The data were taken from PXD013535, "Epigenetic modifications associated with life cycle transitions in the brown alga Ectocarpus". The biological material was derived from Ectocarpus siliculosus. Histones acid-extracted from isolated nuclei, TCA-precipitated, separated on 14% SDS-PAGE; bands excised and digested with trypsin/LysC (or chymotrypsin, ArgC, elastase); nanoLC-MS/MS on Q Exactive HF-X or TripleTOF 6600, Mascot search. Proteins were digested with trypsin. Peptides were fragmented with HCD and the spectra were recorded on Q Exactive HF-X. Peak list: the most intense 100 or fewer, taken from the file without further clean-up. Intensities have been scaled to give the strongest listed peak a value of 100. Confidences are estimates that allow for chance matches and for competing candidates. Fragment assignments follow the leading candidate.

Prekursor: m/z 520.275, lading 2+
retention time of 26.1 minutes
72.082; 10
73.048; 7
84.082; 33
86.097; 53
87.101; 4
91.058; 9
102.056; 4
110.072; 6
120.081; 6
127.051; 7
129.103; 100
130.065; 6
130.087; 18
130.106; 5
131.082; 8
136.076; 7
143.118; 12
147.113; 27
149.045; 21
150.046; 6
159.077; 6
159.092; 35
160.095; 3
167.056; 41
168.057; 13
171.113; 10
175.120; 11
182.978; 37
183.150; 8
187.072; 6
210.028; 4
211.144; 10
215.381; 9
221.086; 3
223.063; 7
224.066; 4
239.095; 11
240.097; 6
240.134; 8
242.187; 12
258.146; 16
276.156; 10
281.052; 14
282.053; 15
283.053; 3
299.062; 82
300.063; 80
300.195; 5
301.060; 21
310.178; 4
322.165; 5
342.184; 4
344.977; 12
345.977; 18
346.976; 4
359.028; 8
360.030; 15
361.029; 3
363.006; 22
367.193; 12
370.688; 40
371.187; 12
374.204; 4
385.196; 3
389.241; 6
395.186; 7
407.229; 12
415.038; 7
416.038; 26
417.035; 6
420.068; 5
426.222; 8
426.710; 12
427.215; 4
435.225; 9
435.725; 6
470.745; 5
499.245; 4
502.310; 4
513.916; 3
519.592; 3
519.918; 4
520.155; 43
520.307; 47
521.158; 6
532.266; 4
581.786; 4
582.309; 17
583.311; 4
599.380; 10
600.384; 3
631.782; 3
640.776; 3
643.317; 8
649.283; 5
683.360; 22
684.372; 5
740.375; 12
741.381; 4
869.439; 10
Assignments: 175.120 = y1 +R; 426.222 = y3 +HN; 582.309 = y5 +GV; 683.360 = y6 +T; 342.184 = y6++; 869.439 = y7 +W; 435.225 = y7++; 470.745 = y8++ +A; 171.113 = b2 +VA; 426.710 = y7-NH3++; 367.193 = b7-H2O++; 143.118 = a2; 72.082 = Imm-V; 110.072 = Imm-H; 159.092 = Imm-W; 160.095 = Imm-W isotope; 427.215 = y7-NH3++ isotope; 435.725 = y7++ isotope; 583.311 = y5 isotope
Putative IDs:
#1 VAWTGVHNR (0.99)
Mods: none; Share of listed intensity explained: 15%; Cleavages seen: 6 of 8; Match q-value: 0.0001; Source protein: Boron transporter 1 (bor1, D7FMX9); Location: 118-126; Protein's organism: Ectocarpus siliculosus; Measured neutral mass: 1038.535 Da